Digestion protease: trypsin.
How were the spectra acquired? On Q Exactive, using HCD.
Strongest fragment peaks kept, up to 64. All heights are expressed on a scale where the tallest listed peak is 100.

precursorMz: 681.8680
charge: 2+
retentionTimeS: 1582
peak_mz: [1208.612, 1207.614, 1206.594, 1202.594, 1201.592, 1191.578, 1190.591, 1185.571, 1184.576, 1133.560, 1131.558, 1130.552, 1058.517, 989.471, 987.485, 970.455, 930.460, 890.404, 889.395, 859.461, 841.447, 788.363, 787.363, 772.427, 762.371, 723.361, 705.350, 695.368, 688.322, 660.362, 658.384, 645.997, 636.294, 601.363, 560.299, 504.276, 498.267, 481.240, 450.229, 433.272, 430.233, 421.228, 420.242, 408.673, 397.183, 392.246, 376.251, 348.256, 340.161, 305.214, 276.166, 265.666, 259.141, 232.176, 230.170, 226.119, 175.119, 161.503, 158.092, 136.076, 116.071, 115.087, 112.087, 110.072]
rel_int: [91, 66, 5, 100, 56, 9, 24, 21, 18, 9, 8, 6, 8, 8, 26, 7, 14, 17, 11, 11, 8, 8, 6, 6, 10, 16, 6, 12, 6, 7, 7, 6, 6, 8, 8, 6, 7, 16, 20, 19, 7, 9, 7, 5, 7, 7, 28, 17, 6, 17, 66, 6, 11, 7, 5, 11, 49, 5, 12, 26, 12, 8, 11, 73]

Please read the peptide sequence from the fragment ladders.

A precursor at m/z 681.8680 with charge 2+ means a neutral mass of 1361.721 Da.

Starting from water plus a proton (19.018), the y series reads from the C-terminus:
y1 175.119: +156.101 = R
y2 276.166: +101.047 = T
y4 504.276: +228.110 = a gap consistent with D + L/I, or E + V, or M + P
y6 705.350: +201.074 = a gap consistent with N + S
y7 762.371: +57.021 = G
y9 930.460: +168.089 = a gap consistent with A + P
y10 987.485: +57.025 = G
MH+ - last y ion: 375.24 = A with the terminal +304.21

b ladder, read from the N-terminal end, beginning with a proton (1.007):
b1 376.251: +375.244 = A with the terminal +304.21
b2 433.272: +57.021 = G
b4 601.363: +168.091 = a gap consistent with A + P
b5 658.384: +57.021 = G
b6 772.427: +114.043 = N
b7 859.461: +87.034 = S

Result: (+304.21)-AG<gap 168.091>GNS<gap 228.110>TR, incomplete where a mass is shown.

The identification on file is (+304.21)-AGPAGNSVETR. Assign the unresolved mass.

- PA: calculated 168.090, observed 168.091
- VE: calculated 228.111, observed 228.110
The peptide's calculated mass is 1361.722 Da.

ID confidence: very strong
Labelled peaks: y1 at 175.119, y2 at 276.166, y4 at 504.276, y6 at 705.350, y7 at 762.371, y9 at 930.460, y10 at 987.485, b1 at 376.251, b2 at 433.272, b4 at 601.363, b5 at 658.384, b6 at 772.427, b7 at 859.461, y1-17 at 158.092, y2-17 at 259.141, y6-17 at 688.322, y10-17 at 970.455, b7-18 at 841.447, a1 at 348.256, int(GPA) at 226.119, int(PAGN) at 340.161, imm R-17 at 112.087, whole tag at 305.214